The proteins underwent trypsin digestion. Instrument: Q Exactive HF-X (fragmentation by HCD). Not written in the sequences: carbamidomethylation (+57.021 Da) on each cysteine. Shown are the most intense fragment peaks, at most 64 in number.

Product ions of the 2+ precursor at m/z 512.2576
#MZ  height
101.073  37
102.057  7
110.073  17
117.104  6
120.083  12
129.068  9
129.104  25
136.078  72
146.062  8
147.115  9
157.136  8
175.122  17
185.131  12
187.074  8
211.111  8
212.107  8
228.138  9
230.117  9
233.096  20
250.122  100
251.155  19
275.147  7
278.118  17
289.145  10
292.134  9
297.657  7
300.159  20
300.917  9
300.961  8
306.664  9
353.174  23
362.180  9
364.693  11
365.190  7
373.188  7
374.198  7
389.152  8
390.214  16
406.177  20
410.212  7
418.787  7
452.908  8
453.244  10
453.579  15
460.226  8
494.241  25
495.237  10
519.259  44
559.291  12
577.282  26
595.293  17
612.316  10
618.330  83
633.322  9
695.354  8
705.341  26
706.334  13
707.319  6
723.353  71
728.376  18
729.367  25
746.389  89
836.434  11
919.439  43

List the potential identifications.
NYQVENTR
P(correct): 0.90

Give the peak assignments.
{"a2": 250.12, "y6": 746.39, "y5": 618.33, "imm Y": 136.08, "y4": 519.26, "imm Q": 101.07, "y6-NH3": 729.37, "b3": 406.18, "y6-H2O": 728.38, "b2": 278.12, "y1": 175.12, "y3": 390.21, "y6-H2O²⁺": 364.69, "internal YQ": 292.13, "internal QV": 228.14, "b3-NH3": 389.15, "imm E": 102.06, "y3-NH3": 373.19}

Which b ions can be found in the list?
b2 and b3.

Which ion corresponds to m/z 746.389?
The peak at m/z 746.389 belongs to y6, i.e. the last 6 residues (QVENTR), charge 1+.

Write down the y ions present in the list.
y1, y3, y4, y5 and y6.